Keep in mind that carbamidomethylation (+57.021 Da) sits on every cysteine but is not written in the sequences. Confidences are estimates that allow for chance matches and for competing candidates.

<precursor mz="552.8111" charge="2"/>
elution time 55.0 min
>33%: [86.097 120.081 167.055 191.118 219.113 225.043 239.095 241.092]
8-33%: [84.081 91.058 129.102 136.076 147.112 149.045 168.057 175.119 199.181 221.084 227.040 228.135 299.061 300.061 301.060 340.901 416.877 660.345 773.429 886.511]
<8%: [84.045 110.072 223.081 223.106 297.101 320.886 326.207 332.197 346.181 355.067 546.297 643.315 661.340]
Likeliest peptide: AFLLNTVGNR
How sure: almost certain, 99%
PTMs: none; Formula: C49H81N15O14; Monoisotopic mass: 1103.6087 Da; Intensity explained: 45%; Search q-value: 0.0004; Measured neutral mass: 1103.608 Da
Fragment assignments: 86.097 imm L/I | 120.081 imm F | 175.119 y1 | 191.118 a2 | 219.113 b2 | 228.135 int. LN | 332.197 b3 | 346.181 y3 | 546.297 y5 | 643.315 y6-NH3 | 660.345 y6 | 773.429 y7 | 886.511 y8

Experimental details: The sample originates from Arabidopsis thaliana. Sample conditions: strain: Col-0; material: roots; treatment: naphthyl acetic acid; dose: 5 µM; time: 3 days after treatment (17 days growth); medium: 0.3x Murashige and Skoog, 1% sucrose, liquid; extract: anti-GFP co-immunoprecipitation of crosslinked microsomes. Proteolysis: trypsin. Instrument of acquisition: Q Exactive.